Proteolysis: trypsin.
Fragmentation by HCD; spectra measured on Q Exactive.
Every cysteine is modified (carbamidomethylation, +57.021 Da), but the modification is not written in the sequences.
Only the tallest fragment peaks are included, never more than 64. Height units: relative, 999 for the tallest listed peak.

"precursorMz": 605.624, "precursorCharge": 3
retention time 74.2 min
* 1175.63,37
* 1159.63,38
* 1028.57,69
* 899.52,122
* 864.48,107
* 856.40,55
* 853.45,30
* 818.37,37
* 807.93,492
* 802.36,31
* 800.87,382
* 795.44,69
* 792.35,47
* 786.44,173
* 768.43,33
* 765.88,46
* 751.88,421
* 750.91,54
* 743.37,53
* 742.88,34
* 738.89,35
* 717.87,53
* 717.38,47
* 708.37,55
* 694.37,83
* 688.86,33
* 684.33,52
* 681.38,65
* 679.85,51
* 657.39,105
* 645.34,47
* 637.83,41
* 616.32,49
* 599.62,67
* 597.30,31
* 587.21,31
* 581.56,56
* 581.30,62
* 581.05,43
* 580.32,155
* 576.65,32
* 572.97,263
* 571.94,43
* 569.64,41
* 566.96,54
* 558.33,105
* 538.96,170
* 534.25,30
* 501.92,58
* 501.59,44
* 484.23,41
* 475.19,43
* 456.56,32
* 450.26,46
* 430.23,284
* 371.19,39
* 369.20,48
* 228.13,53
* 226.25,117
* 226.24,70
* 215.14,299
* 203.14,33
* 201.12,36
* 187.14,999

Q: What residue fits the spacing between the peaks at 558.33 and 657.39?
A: A difference of 99.06 is observed; it matches valine (V), residue mass 99.07.

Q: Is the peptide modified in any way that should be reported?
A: The answer is yes: phosphorylation on S5.

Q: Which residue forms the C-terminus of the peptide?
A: It is lysine (K).

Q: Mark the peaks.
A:
187.14	a2
751.88	y14-H3PO4^2
800.87	y14^2
215.14	b2
430.23	y4
572.97	precursor-H3PO4^3
786.44	y7
899.52	y8
657.39	y6
558.33	y5
1028.57	y9
599.62	precursor-H2O^3
708.37	y13-H3PO4^2
679.85	y12-H3PO4^2
792.35	y14-NH3^2
645.34	y11^2
450.26	y8^2
571.94	y15^3
818.37	b8-H3PO4
1175.63	y10
201.12	LS internal
768.43	y7-H2O
534.25	y14^3

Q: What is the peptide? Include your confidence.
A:
* TLSGS[Phospho]NFEIEVKPADK | 0.85
* TLS[Phospho]GSNFEIEVKPADK | 0.10